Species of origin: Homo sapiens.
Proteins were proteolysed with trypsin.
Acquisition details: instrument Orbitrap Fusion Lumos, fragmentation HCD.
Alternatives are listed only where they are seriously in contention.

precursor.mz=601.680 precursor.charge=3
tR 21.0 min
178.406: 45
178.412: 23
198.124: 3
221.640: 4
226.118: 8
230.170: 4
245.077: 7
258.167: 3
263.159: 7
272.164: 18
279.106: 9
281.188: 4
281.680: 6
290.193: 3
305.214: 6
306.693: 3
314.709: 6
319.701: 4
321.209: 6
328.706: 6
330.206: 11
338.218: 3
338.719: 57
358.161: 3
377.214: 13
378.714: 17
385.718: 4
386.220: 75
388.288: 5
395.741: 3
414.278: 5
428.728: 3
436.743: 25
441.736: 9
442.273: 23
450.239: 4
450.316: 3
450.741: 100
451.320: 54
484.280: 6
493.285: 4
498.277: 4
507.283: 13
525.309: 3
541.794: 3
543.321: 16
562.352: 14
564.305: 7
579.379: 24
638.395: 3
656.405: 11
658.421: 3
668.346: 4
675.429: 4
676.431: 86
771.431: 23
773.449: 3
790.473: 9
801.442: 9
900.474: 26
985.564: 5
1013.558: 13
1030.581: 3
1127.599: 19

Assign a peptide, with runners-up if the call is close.
(tmtpro)-HTLDELNPQK(tmtpro), probability 99%

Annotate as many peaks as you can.
198.12 int(PQ-CO), 221.64 b1++, 226.12 int(PQ), 245.08 int(DE), 263.16 b2-H2O++, 272.16 b2++, 281.68 y2-NH3++, 290.19 y2++, 305.21 whole tag, 319.70 b3-H2O++, 328.71 b3++, 330.21 y3-NH3++, 338.72 y3++, 358.16 int(LDE), 377.21 b4-H2O++, 386.22 b4++, 395.74 y4++, 414.28 a1, 441.74 b5-H2O++, 442.27 b1, 450.74 b5++, 451.32 y1, 498.28 b6-H2O++, 507.28 b6++, 525.31 b2-H2O, 543.32 b2, 562.35 y2-NH3, 564.31 b7++, 579.38 y2, 638.40 b3-H2O, 656.41 b3, 658.42 y3-H2O, 668.35 b9-NH3++, 676.43 y3, 771.43 b4, 773.45 y4-NH3, 790.47 y4, 900.47 b5, 985.56 a6, 1013.56 b6, 1127.60 b7

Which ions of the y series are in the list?
y1, y2, y3 and y4.

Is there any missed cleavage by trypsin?
Zero.